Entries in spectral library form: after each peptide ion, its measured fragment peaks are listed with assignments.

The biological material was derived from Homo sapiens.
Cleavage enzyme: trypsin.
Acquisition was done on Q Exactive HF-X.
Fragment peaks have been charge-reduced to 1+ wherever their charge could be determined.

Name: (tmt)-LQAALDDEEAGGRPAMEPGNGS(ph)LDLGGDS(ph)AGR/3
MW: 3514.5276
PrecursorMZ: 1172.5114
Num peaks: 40
120.081 7
175.119 13 y1
227.103 6 int. EP
230.171 50 tag ion
232.141 8 y2
303.178 15 y3
315.260 15 a1
343.255 26 b1
358.230 7
372.200 21 y4-H3PO4
390.211 6
471.314 29 b2
542.351 14 b3
601.271 10 y7-H3PO4
613.389 15 b4
643.364 8
714.355 39 y8-H3PO4
726.474 8 b5
841.501 16 b6
887.610 23
956.529 17 b7
1003.491 8
1060.515 7 b19-H2O++
1068.510 28
1086.515 9
1151.723 9
1214.616 7 b9
1337.611 10
1555.796 15 b13
1955.975 12 a17
1983.972 23 b17
2156.065 6
2253.072 47
2365.056 11
2480.084 9
2607.225 15
3163.448 8
3302.567 19
3320.576 100
3338.587 32
Posterior probability: 99%